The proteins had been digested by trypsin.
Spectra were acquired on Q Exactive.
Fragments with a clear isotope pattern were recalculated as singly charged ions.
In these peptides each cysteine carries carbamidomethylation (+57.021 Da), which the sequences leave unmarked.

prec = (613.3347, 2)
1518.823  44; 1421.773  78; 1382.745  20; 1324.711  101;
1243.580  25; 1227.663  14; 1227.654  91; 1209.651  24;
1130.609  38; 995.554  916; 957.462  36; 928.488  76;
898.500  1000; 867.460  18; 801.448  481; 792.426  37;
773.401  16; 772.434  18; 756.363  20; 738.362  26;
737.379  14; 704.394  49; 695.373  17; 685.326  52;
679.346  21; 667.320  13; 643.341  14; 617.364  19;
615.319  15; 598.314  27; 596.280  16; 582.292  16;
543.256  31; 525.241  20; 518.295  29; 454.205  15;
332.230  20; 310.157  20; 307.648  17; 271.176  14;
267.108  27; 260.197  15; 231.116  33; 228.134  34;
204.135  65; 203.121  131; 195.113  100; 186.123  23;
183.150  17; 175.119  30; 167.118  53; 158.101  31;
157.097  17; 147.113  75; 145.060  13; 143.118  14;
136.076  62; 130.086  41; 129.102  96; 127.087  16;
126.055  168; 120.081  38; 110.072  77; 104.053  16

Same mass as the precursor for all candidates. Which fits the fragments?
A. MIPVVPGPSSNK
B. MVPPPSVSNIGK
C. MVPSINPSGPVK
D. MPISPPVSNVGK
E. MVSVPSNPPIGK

Answer: B
The b and y ion matches total 1 for A, 9 for B, 4 for C, 2 for D and 4 for E.

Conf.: almost certain
Matched peaks: imm(M) at 104.053, y1-H2O at 129.102, y1-NH3 at 130.086, y1 at 147.113, int(PP-CO) at 167.118, y2-H2O at 186.123, int(PP) at 195.113, a2 at 203.121, y2 at 204.135, int(NI) at 228.134, b2 at 231.116, b3-H2O at 310.157, y5 at 518.295, int(PPSVSN) at 582.292, y6 at 617.364, y7 at 704.394, y8 at 801.448, y9 at 898.500, y10 at 995.554